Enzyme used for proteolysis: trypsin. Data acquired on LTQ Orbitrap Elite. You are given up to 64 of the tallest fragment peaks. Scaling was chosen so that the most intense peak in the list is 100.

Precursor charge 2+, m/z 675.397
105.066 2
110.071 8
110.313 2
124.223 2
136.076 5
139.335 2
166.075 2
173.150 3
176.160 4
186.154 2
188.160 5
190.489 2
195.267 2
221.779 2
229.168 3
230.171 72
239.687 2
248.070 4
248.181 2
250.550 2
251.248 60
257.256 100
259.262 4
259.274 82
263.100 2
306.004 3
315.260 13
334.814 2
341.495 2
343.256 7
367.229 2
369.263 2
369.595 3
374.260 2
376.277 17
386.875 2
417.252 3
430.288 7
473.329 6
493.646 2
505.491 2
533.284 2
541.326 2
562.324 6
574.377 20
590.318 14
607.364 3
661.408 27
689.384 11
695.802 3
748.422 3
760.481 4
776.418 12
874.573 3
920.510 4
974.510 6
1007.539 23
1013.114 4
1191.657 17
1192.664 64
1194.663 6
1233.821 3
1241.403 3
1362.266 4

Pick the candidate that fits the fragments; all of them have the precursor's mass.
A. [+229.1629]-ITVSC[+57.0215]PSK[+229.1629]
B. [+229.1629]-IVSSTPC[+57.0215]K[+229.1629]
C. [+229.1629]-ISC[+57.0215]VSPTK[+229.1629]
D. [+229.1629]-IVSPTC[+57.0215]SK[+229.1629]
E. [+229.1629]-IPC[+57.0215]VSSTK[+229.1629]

Option C, [+229.1629]-ISC[+57.0215]VSPTK[+229.1629]. b and y ion matches: 4 for A, 4 for B, 12 for C, 4 for D and 4 for E.

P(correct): 0.99
Annotation: y1 at 376.28, y3 at 574.38, y4 at 661.41, y5 at 760.48, y6 at 920.51, y7 at 1007.54, b1 at 343.26, b2 at 430.29, b3 at 590.32, b4 at 689.38, b5 at 776.42, b7 at 974.51, a1 at 315.26, a3 at 562.32, a5 at 748.42, intact tag at 230.17